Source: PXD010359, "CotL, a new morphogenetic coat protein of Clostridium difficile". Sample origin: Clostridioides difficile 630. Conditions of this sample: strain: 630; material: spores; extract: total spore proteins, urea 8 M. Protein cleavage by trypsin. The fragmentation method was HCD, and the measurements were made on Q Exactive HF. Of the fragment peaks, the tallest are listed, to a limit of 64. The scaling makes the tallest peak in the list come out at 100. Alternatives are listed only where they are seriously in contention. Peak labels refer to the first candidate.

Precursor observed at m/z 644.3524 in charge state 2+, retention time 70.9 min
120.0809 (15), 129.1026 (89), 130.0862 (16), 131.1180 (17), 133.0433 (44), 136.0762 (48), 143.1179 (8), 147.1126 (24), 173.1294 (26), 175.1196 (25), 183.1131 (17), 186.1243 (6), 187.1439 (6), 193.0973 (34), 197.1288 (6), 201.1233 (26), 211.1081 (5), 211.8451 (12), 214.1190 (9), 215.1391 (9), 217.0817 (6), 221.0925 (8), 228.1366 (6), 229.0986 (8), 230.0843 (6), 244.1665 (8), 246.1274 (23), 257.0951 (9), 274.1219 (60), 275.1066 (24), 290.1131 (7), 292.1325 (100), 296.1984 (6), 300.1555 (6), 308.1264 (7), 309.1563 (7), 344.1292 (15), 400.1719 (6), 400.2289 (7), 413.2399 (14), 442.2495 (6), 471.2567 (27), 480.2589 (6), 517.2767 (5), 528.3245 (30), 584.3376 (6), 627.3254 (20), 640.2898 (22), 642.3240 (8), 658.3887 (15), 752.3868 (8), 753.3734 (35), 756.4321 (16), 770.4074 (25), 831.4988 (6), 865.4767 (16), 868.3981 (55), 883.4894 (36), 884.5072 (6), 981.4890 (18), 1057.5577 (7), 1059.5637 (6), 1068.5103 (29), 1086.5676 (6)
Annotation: 292.1325 -> y2 +C[Carbamidomethyl]L, 214.1190 -> b2 +[Carbamidomethyl]-VG, 471.2567 -> b4 +KE, 770.4074 -> b7 +PTT, 883.4894 -> b8 +I, 442.2495 -> b8 2+, 274.1219 -> y2-H2O, 1057.5577 -> y9-NH3, 753.3734 -> b7-NH3, 865.4767 -> b8-H2O, 129.1026 -> a1, 186.1243 -> a2, 300.1555 -> int PTT, 413.2399 -> int PTTI, 133.0433 -> imm. C(cam)
Matches:
1. [Carbamidomethyl]-VGKEPTTIIC[Carbamidomethyl]L (60%)
2. something unlisted (40%)